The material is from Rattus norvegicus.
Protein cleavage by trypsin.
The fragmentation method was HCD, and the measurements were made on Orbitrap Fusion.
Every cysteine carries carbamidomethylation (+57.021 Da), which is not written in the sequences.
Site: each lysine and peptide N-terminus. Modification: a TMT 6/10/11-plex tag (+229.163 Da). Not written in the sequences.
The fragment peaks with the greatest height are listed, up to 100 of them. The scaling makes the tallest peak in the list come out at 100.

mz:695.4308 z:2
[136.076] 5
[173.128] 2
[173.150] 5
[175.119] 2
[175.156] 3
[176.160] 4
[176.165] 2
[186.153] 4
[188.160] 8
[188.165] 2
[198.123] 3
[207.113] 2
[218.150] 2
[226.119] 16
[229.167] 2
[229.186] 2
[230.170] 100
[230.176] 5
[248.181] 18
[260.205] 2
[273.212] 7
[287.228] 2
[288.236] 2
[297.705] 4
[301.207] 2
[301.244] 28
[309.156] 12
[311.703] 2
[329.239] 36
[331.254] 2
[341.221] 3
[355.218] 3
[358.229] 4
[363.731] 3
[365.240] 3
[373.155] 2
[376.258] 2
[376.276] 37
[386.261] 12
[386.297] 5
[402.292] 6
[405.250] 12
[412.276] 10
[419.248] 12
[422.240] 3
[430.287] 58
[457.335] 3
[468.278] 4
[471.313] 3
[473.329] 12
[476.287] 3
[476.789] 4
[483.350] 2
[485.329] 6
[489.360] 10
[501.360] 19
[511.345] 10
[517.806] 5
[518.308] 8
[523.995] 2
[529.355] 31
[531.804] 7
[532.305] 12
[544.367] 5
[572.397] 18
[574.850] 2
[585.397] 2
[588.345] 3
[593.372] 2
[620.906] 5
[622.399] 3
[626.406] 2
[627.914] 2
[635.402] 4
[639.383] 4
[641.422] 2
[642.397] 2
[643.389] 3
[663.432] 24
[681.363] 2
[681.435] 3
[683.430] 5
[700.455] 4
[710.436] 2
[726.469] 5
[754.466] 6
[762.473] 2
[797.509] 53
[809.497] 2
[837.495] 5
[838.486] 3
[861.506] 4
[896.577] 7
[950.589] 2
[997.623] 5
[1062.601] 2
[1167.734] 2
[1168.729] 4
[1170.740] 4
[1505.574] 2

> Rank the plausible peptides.
* VTVPQM[Oxidation]IK, probability 0.99

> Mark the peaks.
230.170 [whole tag] | 301.244 [a1] | 329.239 [b1] | 373.155 [internal PQM[Oxidation]] | 376.276 [y1] | 402.292 [a2] | 412.276 [b2-H2O] | 430.287 [b2] | 489.360 [y2] | 501.360 [a3] | 511.345 [b3-H2O] | 529.355 [b3] | 572.397 [y3-CH4SO] | 626.406 [b4] | 663.432 [p-CH4SO++] | 700.455 [y4-CH4SO] | 726.469 [a5] | 754.466 [b5] | 797.509 [y5-CH4SO] | 861.506 [y5] | 896.577 [y6-CH4SO] | 950.589 [b7-CH4SO] | 997.623 [y7-CH4SO]

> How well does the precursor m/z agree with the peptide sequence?
Referenced to the computed m/z of 695.4306, the error is +0.2 ppm.

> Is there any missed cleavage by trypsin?
Count: 0.

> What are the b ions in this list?
b1, b2, b3, b4 and b5.